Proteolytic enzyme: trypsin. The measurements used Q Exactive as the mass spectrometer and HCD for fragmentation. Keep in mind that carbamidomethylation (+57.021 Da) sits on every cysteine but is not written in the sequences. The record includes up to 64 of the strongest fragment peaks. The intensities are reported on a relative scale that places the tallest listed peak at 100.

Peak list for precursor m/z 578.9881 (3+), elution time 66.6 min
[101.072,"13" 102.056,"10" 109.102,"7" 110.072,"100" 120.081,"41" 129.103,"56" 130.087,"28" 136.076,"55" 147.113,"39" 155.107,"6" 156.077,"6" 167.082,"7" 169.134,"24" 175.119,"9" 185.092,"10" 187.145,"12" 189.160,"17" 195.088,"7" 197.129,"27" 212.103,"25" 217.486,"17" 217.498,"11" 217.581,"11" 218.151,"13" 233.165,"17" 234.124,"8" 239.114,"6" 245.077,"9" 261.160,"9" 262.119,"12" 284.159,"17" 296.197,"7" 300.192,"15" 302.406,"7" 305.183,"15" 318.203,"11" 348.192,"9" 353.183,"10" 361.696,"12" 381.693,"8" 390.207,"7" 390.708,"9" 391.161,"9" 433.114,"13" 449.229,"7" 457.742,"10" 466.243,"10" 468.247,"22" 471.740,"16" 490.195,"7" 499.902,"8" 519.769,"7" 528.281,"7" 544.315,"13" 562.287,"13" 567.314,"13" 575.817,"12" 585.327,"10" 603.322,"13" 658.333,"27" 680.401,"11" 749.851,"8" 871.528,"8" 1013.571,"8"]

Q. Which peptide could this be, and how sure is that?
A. KDELVHGYILVYSAK
Confidence: 99%
Alternative assignments: none close

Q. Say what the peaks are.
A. Imm-E = 102.06, Imm-H = 110.07, y1-H2O = 129.10, y1-NH3 = 130.09, Imm-Y = 136.08, y1 = 147.11, int HG = 195.09, y2 = 218.15, int DE = 245.08, y5++ = 284.16, y3 = 305.18, b6-NH3++ = 353.18, b6++ = 361.70, b7-NH3++ = 381.69, b7++ = 390.21, y4 = 468.25, b8++ = 471.74, b9-NH3++ = 519.77, b9++ = 528.28, y5 = 567.31, y10++ = 575.82, b5 = 585.33, y6 = 680.40, y9 = 1013.57

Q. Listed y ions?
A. y1, y2, y3, y4, y5, y6, y9 and y10.

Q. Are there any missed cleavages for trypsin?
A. 1; cleavage was missed after K1.

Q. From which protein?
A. Rho GTPase-activating protein 5 (ARHGAP5, Q13017), residues 844 to 858.